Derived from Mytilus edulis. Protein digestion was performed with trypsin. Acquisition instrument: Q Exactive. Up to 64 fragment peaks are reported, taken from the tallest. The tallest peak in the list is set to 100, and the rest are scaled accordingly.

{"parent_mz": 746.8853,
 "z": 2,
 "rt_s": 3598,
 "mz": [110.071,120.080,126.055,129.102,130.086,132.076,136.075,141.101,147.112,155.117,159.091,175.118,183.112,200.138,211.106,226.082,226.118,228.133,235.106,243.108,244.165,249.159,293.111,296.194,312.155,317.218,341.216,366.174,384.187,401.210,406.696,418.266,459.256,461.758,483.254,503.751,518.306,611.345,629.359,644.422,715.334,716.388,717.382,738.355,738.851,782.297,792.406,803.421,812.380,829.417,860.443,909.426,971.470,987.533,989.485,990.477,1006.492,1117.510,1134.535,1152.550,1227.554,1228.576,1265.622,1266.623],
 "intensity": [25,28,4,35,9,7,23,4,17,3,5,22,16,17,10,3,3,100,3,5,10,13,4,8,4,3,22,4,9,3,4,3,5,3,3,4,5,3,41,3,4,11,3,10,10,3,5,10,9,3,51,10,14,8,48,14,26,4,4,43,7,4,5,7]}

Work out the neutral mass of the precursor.
It comes to 1491.756 Da, via (m/z − 1.00728) × 2.

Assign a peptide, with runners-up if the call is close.
#1 LNIYEGSSPGGTAVK	0.99

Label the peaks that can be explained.
228.133: b2; 860.443: y10; 989.485: y11; 1152.550: y12; 629.359: y7; 129.102: y1-H2O; 136.075: immonium Y; 341.216: b3; 200.138: a2; 147.112: y1; 971.470: y11-H2O; 716.388: y8; 211.106: b2-NH3; 803.421: y9; 384.187: int PGGTA; 130.086: y1-NH3; 1266.623: y13 13C; 1265.622: y13; 1134.535: y12-H2O; 293.111: int YE; 317.218: y3; 418.266: y4; 483.254: int PGGTAV; 611.345: y7-H2O

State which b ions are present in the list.
b2 and b3.

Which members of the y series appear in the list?
y1, y3, y4, y7, y8, y9, y10, y11, y12 and y13.

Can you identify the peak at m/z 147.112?
The signal at m/z 147.112 is annotated y1: the last residue (K), charge 1+.

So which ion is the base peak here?
Identity of m/z 228.133: b2 - the first 2 residues (LN), charge 1+.